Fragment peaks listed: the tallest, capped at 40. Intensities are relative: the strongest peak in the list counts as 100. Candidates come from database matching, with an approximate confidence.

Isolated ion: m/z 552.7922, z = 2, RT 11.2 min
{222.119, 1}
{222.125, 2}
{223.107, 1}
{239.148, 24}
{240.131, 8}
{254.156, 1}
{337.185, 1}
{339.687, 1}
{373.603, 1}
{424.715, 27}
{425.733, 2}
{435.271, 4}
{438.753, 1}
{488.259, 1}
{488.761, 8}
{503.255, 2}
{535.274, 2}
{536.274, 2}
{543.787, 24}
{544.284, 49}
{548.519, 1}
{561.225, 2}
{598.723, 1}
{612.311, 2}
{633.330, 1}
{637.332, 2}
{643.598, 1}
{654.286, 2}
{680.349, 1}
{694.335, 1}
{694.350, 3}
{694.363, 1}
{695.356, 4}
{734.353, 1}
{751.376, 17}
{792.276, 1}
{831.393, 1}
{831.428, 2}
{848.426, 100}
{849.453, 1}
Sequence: QKPGGSDFLR
Match probability: 0.99
Elemental formula: C48H77N15O15 | Calculated monoisotopic mass: 1103.5724 Da | Mass error: -2.3 ppm | Share of listed intensity explained: 86% | Source protein: cAMP-regulated phosphoprotein 19 (Arpp19, P56212) | Location: 41-50
Marked peaks: b2-H2O = 239.15, b2-NH3 = 240.13, b3-NH3 = 337.19, y8++ = 424.72, y3 = 435.27, y9++ = 488.76, precursor-H2O++ = 543.79, precursor-NH3++ = 544.28, y5 = 637.33, y6 = 694.35, y7-NH3 = 734.35, y7 = 751.38, y8-NH3 = 831.39, y8 = 848.43

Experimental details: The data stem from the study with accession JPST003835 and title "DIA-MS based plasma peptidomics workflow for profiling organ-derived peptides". Organism(s): Mus musculus. Recorded for this sample: material: kidney; extract: endogenous peptide extract. Sample preparation did not include digestion with a protease. Which instrument? timsTOF HT.